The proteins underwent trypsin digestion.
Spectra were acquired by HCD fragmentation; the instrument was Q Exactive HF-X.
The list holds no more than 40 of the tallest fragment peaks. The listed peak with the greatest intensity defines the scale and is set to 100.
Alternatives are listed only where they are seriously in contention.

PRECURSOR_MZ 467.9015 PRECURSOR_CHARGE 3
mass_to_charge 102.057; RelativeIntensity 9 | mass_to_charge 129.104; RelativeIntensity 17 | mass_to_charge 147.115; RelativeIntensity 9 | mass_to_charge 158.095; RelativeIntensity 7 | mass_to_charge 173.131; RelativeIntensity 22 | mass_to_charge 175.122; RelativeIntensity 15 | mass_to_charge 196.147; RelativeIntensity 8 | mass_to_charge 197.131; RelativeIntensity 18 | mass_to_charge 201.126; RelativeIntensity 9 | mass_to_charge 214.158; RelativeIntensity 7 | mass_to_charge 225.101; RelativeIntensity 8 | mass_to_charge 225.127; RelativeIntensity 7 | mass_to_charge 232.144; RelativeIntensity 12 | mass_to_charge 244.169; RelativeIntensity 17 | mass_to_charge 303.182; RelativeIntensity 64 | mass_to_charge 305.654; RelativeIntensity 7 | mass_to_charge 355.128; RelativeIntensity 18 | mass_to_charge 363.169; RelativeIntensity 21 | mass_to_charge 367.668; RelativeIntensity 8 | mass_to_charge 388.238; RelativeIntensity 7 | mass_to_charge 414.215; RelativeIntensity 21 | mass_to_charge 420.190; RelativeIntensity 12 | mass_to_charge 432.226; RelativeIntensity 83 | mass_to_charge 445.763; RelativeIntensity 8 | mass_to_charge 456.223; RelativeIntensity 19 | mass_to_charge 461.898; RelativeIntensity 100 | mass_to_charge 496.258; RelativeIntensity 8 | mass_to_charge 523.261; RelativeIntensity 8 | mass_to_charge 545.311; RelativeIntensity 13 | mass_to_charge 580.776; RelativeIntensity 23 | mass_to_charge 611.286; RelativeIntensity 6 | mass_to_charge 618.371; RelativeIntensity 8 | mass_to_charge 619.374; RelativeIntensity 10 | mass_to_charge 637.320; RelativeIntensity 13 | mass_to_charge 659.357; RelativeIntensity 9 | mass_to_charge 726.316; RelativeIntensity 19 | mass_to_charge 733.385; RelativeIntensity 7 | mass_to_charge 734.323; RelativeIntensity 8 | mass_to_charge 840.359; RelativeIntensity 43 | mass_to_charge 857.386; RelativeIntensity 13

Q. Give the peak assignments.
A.
y1+ 175.12
y2+ 232.14
y3+ 303.18
y4+ 432.23
y5+ 545.31
y6+ 659.36
y9++ 523.26
y10++ 580.78
y11++ 637.32
b7+ 857.39
y1-NH3+ 158.10
y4-H2O+ 414.22
b2-NH3+ 225.13
b4-NH3+ 496.26
b5-NH3+ 611.29
b5-H2O++ 305.65
b6-NH3+ 726.32
b6-H2O++ 363.17
b7-NH3+ 840.36
b7-H2O++ 420.19
a2+ 214.16
precursor-H2O+++ 461.90
imm. E 102.06

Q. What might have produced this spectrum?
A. QLDRDDNIEAGR
Conf.: 99%

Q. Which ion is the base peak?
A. The m/z 461.898 peak is precursor-H2O+++, meaning the whole peptide after loss of water.

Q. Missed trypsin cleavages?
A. 1, namely after R4.